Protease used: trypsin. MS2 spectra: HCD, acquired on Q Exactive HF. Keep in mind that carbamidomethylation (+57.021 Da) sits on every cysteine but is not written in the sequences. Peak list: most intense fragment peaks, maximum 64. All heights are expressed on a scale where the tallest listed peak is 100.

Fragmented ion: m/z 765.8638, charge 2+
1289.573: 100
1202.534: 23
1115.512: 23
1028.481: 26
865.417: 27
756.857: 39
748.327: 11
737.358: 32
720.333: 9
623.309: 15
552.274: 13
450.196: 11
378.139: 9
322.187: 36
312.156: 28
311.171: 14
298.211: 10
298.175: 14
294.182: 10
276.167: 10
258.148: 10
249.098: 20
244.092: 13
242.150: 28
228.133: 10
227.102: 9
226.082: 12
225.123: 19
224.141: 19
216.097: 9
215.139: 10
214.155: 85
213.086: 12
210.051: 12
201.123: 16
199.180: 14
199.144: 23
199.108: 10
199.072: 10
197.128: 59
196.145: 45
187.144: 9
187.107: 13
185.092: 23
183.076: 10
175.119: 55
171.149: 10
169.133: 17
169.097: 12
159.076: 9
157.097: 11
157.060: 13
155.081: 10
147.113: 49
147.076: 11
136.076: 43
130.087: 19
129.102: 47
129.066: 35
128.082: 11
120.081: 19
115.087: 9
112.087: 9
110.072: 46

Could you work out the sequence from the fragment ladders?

The precursor has m/z 765.8638 and charge 2+, which gives a neutral mass of 1529.713 Da.

y-ion ladder, read starting at the C-terminus, from H2O plus a proton (19.018):
y1 175.119: +156.101 = R
y2 322.187: +147.068 = F
y4 552.274: +230.087 = a gap (could be E + T, in either order)
y5 623.309: +71.035 = A
y6 737.358: +114.049 = N
y7 865.417: +128.059 = Q
y8 1028.481: +163.064 = Y
y9 1115.512: +87.031 = S
y10 1202.534: +87.022 = S
y11 1289.573: +87.039 = S
Interval from the last y ion to the full peptide (MH+): 241.15 = a gap (could be L/I + Q, in either order)

So far the sequence reads <gap 241.15>SSSYQNA<gap 230.087>FR, with masses in place of the unread parts.

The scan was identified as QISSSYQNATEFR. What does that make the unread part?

- QI: calculated 241.143, observed 241.15
- TE: calculated 230.090, observed 230.087
Peptide mass: 1529.711 Da (calculated).

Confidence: 99%
Fragment annotation: y1 (175.12); y2 (322.19); y4 (552.27); y5 (623.31); y6 (737.36); y7 (865.42); y8 (1028.48); y9 (1115.51); y10 (1202.53); y11 (1289.57); b2 (242.15); y6-NH3 (720.33); b2-H2O (224.14); b2-NH3 (225.12); b3-H2O (311.17); b3-NH3 (312.16); a2 (214.16); p-H2O^2+ (756.86); internal IS (201.12); R-NH3 immonium (112.09); F immonium (120.08); Y immonium (136.08)